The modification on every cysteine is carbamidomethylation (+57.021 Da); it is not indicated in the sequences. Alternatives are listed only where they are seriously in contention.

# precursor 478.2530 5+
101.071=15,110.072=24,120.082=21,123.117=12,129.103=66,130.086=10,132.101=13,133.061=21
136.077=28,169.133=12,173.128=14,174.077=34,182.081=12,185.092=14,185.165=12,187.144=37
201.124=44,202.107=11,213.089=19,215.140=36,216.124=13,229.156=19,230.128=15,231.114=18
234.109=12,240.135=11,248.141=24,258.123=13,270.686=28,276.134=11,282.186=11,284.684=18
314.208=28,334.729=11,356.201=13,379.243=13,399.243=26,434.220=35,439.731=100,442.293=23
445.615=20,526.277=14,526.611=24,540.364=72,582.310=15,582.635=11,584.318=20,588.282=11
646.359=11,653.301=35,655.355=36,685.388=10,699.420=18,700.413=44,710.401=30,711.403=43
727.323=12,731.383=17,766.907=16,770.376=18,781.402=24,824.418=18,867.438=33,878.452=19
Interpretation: TLVLTDPDAPSRKDPKYREW 0.90
Modifications: none | Monoisotopic mass: 2386.2281 Da | Precursor error: +0.2 ppm | Intensity explained: 26% | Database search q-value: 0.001 | Source protein: Phosphatidylethanolamine-binding protein 1 (PEBP1, P30086) | Protein's organism: Homo sapiens | Precursor neutral mass: 2386.229 Da | Order not fixed by the main ion series: T1-L2, L4-P7, P10-D14, Y17-W20
Assigned peaks:
136.077  imm. Y
187.144  a2
215.140  b2
314.208  b3
439.731  y6^2
584.318  int(PSRKD)
653.301  y4
731.383  y11^2
766.907  y12^2
781.402  y5
824.418  y13^2
878.452  y6

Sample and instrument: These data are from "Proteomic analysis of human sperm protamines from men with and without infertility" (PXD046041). The sample material stems from Homo sapiens. Sample details: material: sperm; extract: acid-extracted protamines, gel bands of protamine 1 and 2. Digestion protease: chymotrypsin. The mass spectrometer was Orbitrap Fusion Lumos.